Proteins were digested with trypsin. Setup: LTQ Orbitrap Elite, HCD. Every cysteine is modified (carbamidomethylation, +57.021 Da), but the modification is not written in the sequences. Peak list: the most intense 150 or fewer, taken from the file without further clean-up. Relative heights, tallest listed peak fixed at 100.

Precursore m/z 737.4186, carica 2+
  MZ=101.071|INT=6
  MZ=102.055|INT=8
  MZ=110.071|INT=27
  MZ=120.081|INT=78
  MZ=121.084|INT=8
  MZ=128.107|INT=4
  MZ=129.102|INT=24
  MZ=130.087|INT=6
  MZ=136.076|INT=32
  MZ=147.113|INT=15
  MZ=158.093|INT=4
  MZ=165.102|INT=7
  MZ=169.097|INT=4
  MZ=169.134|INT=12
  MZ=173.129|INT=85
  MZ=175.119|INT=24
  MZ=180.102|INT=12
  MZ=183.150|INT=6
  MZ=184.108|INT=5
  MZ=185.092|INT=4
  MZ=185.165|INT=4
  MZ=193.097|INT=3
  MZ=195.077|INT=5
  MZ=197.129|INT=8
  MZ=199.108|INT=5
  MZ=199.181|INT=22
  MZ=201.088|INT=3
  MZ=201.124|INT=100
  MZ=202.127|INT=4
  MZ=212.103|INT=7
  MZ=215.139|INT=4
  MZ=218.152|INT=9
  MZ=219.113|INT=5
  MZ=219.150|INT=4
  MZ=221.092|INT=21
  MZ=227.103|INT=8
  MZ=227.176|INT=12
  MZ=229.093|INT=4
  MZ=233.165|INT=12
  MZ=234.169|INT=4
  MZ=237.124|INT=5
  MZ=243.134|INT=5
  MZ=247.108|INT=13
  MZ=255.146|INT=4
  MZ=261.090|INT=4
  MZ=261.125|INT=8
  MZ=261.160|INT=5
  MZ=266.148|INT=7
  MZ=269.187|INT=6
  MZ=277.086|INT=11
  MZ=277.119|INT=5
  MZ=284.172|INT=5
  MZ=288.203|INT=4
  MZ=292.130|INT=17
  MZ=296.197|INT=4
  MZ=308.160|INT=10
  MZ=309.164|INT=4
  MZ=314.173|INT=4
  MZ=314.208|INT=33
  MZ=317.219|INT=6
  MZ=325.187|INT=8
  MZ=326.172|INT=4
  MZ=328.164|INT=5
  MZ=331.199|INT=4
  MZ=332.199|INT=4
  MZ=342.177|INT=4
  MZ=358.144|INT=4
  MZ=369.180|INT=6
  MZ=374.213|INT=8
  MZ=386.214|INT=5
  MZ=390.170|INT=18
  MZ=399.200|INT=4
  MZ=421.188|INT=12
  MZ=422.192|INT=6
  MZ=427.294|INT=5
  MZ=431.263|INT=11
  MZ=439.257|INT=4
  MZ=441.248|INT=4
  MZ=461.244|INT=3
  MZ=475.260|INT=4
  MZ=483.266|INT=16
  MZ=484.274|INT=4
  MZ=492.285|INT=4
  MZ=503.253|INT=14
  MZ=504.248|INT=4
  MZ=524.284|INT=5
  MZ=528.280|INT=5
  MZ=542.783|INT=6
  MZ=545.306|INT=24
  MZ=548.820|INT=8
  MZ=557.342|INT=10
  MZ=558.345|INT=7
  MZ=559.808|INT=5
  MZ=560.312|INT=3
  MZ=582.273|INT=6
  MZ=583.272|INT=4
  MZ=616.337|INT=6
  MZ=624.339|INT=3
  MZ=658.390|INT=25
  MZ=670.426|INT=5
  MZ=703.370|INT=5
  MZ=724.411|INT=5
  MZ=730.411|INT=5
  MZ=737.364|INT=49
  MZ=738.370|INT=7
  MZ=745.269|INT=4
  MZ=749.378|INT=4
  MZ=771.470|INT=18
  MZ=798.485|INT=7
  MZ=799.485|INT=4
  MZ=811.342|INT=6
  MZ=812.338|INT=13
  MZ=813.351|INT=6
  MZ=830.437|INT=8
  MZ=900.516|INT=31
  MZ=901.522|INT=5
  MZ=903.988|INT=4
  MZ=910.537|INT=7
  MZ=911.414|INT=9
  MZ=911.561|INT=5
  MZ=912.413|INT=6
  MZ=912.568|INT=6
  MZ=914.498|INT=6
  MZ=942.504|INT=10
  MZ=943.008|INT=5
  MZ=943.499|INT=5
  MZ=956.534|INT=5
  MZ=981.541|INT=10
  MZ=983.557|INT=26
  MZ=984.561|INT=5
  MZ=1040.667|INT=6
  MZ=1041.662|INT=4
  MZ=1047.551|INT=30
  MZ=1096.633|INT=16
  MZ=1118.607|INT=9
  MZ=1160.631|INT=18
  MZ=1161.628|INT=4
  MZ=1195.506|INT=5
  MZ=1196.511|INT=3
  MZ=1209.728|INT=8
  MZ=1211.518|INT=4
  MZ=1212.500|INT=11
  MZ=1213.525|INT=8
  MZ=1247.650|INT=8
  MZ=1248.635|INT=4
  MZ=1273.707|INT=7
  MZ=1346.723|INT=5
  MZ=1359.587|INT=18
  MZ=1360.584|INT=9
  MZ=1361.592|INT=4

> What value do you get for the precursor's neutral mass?
1472.823 Da [(m/z − 1.00728) × 2].

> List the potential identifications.
TVIIM[+15.9949]ELINNVAK, very strong

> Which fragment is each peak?
201.124 [b2], 173.129 [a2], 314.208 [b3], 900.516 [y8], 1047.551 [y9], 983.557 [y9-CH4SO], 658.390 [y6], 129.102 [y1-H2O], 545.306 [y5], 390.170 [int(IM[+15.9949]E)], 771.470 [y7], 1160.631 [y10], 1096.633 [y10-CH4SO], 147.113 [y1], 503.253 [int(IIM[+15.9949]E)], 431.263 [y4], 218.152 [y2], 1209.728 [y11-CH4SO], 102.055 [immonium E], 374.213 [int(IIM[+15.9949])], 317.219 [y3], 130.087 [y1-NH3], 427.294 [b4], 328.164 [int(NNV)], 984.561 [y9-CH4SO M+1], 524.284 [y9 2+], 703.370 [b6], 901.522 [y8 M+1], 528.280 [y5-NH3], 202.127 [b2 M+1], 296.197 [b3-H2O], 441.248 [int(INNV)], 1161.628 [y10 M+1], 342.177 [int(INN)], 399.200 [int(NNVA)]